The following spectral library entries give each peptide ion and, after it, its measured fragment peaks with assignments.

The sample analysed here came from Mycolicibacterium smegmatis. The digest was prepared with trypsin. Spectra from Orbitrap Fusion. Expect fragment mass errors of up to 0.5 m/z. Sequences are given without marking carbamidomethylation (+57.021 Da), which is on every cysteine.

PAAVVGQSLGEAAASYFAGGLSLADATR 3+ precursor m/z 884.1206
-----
mz:120.2 int:289 "immonium F"
mz:129.1 int:667
mz:130.1 int:290
mz:136.1 int:1000 "immonium Y"
mz:159.1 int:493
mz:175.1 int:557 "y1"
mz:187.2 int:498
mz:199.3 int:452
mz:201.2 int:307
mz:217.2 int:355
mz:227.1 int:236
mz:240.1 int:359 "b3"
mz:245.0 int:280
mz:258.1 int:267 "y2-H2O"
mz:283.2 int:268
mz:284.1 int:273
mz:339.3 int:373 "b4"
mz:342.3 int:260
mz:347.2 int:510 "y3"
mz:405.8 int:364
mz:426.3 int:273
mz:438.2 int:414 "b5"
mz:441.3 int:265
mz:462.2 int:328 "y4"
mz:479.4 int:261
mz:501.2 int:248
mz:505.5 int:373
mz:533.2 int:307 "y5"
mz:534.1 int:246
mz:540.3 int:252
mz:541.0 int:354
mz:542.1 int:279
mz:582.5 int:311
mz:611.6 int:351
mz:614.4 int:275
mz:623.3 int:348 "b7"
mz:637.0 int:330
mz:646.4 int:308 "y6"
mz:653.7 int:355
mz:655.4 int:371 "b15(2+)"
mz:687.4 int:610
mz:724.6 int:326
mz:733.4 int:321 "y7"
mz:734.6 int:319
mz:786.4 int:275
mz:788.5 int:284
mz:803.6 int:241
mz:810.4 int:308 "b17(2+)"
mz:872.6 int:247
mz:903.5 int:397 "y9"
mz:904.7 int:302
mz:949.5 int:241
mz:954.5 int:247
mz:960.6 int:730 "y10"
mz:961.5 int:583
mz:1009.7 int:268 "b11"
mz:1029.7 int:544
mz:1030.7 int:434
mz:1031.6 int:823 "y11"
mz:1032.6 int:437 "y11 iso1"
mz:1041.7 int:246
mz:1080.6 int:290 "b12"
mz:1152.8 int:369 "b25(2+)"
mz:1179.7 int:286
-----
P(correct): 99%

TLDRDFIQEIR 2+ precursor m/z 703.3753
-----
mz:129.1 int:532
mz:130.2 int:190
mz:136.2 int:192
mz:143.1 int:166
mz:147.0 int:226
mz:157.1 int:145 "y1-H2O"
mz:159.2 int:186
mz:169.1 int:155
mz:171.2 int:131
mz:175.1 int:599 "y1"
mz:183.2 int:140
mz:185.1 int:134
mz:187.1 int:462 "a2"
mz:193.0 int:223
mz:199.2 int:231
mz:200.2 int:230
mz:215.2 int:173 "b2"
mz:227.2 int:196
mz:229.2 int:129
mz:232.2 int:247
mz:258.2 int:161
mz:272.2 int:191
mz:284.1 int:164
mz:288.2 int:1000 "y2"
mz:298.2 int:227
mz:308.1 int:122
mz:325.4 int:134
mz:366.0 int:129
mz:399.2 int:256 "y3-H2O"
mz:400.4 int:124
mz:443.2 int:129
mz:446.1 int:127
mz:462.3 int:148
mz:486.4 int:134
mz:528.3 int:142 "y4-NH3"
mz:529.6 int:138
mz:538.8 int:477 "y8(2+)"
mz:561.1 int:123
mz:583.0 int:179
mz:584.2 int:140
mz:600.4 int:136
mz:601.4 int:161 "b5"
mz:658.4 int:461 "y5"
mz:659.3 int:200 "y5 iso1"
mz:672.3 int:150
mz:681.5 int:520
mz:694.7 int:322 "precursor-H2O(2+)"
mz:709.0 int:141
mz:731.4 int:152 "b6-NH3"
mz:789.5 int:139
mz:805.5 int:340 "y6"
mz:821.1 int:120
mz:834.4 int:128
mz:861.5 int:134 "b7"
mz:884.6 int:179
mz:885.6 int:193
mz:920.5 int:291 "y7"
mz:926.6 int:229
mz:927.5 int:120
mz:989.5 int:153 "b8"
mz:1090.6 int:202
mz:1118.5 int:415 "b9"
mz:1119.6 int:179 "b9 iso1"
mz:1174.7 int:294
-----
P(correct): 99%